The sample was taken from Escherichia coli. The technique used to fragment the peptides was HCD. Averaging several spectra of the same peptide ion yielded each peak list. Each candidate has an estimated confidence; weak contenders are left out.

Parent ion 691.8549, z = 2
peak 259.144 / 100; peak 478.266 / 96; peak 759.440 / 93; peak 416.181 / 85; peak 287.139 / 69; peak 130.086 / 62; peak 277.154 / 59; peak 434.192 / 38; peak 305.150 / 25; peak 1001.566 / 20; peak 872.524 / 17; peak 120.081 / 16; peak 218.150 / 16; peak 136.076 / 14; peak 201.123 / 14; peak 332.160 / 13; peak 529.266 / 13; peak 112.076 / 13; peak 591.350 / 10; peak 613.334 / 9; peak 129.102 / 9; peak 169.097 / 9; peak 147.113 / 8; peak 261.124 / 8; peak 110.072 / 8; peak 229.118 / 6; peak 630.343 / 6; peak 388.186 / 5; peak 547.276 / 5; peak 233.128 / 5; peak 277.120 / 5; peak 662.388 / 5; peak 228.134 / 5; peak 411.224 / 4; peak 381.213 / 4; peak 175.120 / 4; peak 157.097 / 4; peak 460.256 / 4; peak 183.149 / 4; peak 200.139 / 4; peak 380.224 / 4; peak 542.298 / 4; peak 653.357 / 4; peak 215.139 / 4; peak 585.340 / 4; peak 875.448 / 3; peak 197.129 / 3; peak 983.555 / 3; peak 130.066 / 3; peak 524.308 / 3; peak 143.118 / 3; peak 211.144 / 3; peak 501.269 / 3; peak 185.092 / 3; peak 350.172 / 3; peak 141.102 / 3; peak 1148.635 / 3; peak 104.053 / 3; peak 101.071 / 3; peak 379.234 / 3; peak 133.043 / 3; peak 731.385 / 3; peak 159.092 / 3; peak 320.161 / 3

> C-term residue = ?
K = lysine.

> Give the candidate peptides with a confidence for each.
M(ox)SFELPALPYAK (secure)

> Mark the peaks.
104.053 immonium M, 120.081 immonium F, 129.102 y1-H2O, 130.086 y1-NH3, 136.076 immonium Y, 141.102 int(PA-CO), 147.113 y1, 169.097 int(PA), 183.149 int(LP-CO), 200.139 y2-H2O, 201.123 y2-NH3, 211.144 int(LP), 218.150 y2, 233.128 int(PY-CO), 261.124 int(PY), 277.120 int(FE), 332.160 int(PYA), 379.234 int(PALP), 380.224 y7++, 381.213 y3, 411.224 int(ELPA), 460.256 y4-H2O, 478.266 y4, 542.298 int(PALPY), 591.350 y5, 613.334 int(PALPYA), 662.388 y6, 759.440 y7, 872.524 y8, 983.555 y9-H2O, 1001.566 y9, 1148.635 y10

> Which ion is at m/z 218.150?
m/z 218.150 is assigned as y2, that is, the last 2 residues (AK), charge 1+.

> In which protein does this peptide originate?
Superoxide dismutase [Fe] (sodB, P0AGD3), residues 1 to 12.

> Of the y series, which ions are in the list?
y1, y2, y3, y4, y5, y6, y7, y8, y9 and y10.